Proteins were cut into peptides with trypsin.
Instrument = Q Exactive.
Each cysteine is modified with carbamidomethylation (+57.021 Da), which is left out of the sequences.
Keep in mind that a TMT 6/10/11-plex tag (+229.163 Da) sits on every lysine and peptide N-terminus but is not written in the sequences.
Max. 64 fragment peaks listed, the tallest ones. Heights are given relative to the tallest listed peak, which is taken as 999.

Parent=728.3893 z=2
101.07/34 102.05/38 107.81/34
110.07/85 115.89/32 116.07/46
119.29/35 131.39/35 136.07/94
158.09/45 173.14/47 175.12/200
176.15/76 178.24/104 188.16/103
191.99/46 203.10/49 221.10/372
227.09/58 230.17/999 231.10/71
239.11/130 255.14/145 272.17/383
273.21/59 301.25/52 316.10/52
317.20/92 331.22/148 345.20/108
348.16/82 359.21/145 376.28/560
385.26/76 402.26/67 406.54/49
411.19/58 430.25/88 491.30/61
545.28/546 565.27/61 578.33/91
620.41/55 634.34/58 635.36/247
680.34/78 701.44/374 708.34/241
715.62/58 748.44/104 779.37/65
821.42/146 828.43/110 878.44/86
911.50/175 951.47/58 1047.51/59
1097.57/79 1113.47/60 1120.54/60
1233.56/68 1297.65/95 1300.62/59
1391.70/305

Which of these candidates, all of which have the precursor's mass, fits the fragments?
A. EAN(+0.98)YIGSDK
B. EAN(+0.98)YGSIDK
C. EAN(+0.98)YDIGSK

Answer: A, EAN(+0.98)YIGSDK.

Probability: 99%
Marked peaks: 376.28: y1 +K, 491.30: y2 +D, 578.33: y3 +S, 635.36: y4 +G, 748.44: y5 +I, 911.50: y6 +Y, 1097.57: y8 +AN(+0.98), 359.21: b1 +E, 430.25: b2 +A, 545.28: b3 +N(+0.98), 708.34: b4 +Y, 821.42: b5 +I, 878.44: b6 +G, 331.22: a1, 402.26: a2, 680.34: a4, 102.05: Imm-E, 136.07: Imm-Y, 230.17: intact tag